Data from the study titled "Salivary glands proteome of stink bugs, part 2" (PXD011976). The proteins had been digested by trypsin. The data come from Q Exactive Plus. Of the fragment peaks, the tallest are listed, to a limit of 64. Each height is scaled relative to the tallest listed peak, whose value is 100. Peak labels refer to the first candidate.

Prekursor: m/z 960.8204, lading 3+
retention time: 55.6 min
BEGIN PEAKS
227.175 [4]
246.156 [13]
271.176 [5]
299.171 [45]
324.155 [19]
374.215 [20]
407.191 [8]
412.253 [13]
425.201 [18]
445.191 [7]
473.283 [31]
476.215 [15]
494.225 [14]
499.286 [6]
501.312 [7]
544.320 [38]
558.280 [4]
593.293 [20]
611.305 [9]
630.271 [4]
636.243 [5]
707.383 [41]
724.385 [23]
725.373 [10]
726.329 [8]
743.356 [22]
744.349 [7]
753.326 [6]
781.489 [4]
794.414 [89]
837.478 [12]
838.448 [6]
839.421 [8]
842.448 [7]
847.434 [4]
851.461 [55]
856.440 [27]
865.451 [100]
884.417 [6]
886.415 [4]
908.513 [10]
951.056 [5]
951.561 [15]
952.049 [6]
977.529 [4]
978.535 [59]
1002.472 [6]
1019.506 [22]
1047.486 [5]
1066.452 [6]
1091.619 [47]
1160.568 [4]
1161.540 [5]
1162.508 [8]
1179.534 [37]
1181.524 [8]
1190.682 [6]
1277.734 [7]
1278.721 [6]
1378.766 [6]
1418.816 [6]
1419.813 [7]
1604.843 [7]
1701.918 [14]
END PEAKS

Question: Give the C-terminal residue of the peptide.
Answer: R = arginine.

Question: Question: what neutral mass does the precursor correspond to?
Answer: 2879.439 Da = 3 × (m/z − 1.00728).

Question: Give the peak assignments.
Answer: 246.156 is y2 +AR | 374.215 is y3 +Q | 473.283 is y4 +V | 544.320 is y5 +A | 707.383 is y6 +Y | 794.414 is y7 +S | 865.451 is y8 +A | 978.535 is y9 +L | 1091.619 is y10 +L | 1190.682 is y11 +V | 1378.766 is y13 +TS | 1701.918 is y16 +PPE | 851.461 is y16^2+ | 299.171 is b3 +NAI | 412.253 is b4 +L | 499.286 is b5 +S | 743.356 is b7 +DE | 856.440 is b8 +I | 1019.506 is b9 +Y | 1179.534 is b10 +C(+57.02) | 847.434 is y8-18 | 842.448 is y16-18^2+ | 726.329 is b7-17 | 839.421 is b8-17 | 1002.472 is b9-17 | 1162.508 is b10-17 | 271.176 is a3 | 227.175 is internal IL | 324.155 is internal PPE | 425.201 is internal PPET | 445.191 is internal LSDE | 611.305 is internal PPETSV

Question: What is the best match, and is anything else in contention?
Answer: NAILSDEIYC(+57.02)PPETSVLLASYAVQAR (near certain)